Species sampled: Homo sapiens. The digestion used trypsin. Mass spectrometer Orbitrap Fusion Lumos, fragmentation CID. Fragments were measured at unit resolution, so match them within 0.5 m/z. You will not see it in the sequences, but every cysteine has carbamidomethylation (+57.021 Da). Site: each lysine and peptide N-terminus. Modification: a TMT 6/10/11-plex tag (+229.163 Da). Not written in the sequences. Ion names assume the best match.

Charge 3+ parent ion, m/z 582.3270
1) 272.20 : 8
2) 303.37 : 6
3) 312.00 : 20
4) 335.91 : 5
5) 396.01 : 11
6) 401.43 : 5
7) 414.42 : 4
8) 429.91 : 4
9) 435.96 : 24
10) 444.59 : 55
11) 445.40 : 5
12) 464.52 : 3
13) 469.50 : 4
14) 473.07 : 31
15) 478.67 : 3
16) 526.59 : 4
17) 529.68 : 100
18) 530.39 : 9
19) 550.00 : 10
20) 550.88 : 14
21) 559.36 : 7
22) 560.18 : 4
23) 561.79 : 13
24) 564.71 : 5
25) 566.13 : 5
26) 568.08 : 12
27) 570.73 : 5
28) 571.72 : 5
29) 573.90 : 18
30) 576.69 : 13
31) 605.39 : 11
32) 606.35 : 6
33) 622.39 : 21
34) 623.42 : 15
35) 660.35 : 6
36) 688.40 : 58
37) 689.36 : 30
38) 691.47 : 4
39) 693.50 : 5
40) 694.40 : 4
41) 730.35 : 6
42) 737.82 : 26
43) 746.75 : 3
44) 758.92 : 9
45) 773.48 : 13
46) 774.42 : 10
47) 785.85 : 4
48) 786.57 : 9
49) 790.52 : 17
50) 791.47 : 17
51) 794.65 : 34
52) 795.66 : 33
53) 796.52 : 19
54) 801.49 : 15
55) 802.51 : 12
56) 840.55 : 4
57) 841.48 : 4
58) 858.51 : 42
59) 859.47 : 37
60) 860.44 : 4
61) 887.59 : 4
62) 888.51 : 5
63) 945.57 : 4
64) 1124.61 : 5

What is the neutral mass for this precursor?
Evaluating 3 × (m/z − 1.00728) gives 1743.959 Da.

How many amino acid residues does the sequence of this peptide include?
16 amino acid residues.

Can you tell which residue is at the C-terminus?
Arginine, written R.

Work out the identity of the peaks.
272.20 -> y2, 622.39 -> y5, 312.00 -> y5++, 693.50 -> y6, 790.52 -> y7, 396.01 -> y7++, 887.59 -> y8, 444.59 -> y8++, 473.07 -> y9++, 529.68 -> y10++, 559.36 -> b5, 688.40 -> b6, 801.49 -> b7, 858.51 -> b8, 737.82 -> b14++, 605.39 -> y5-NH3, 840.55 -> b8-H2O, 660.35 -> a6, 773.48 -> y7-NH3 or a7, 576.69 -> prec-H2O+++, 689.36 -> b6 isotope

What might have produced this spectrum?
GGGGTELGPPAPPRPR
Estimated confidence: 0.99

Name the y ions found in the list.
y2, y5, y6, y7, y8, y9 and y10.

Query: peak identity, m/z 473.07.
That peak, m/z 473.07, is y9++: the last 9 residues (GPPAPPRPR), charge 2+.

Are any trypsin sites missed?
No missed cleavages.

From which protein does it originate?
7SK snRNA methylphosphate capping enzyme (MEPCE, Q7L2J0), residues 118 to 133.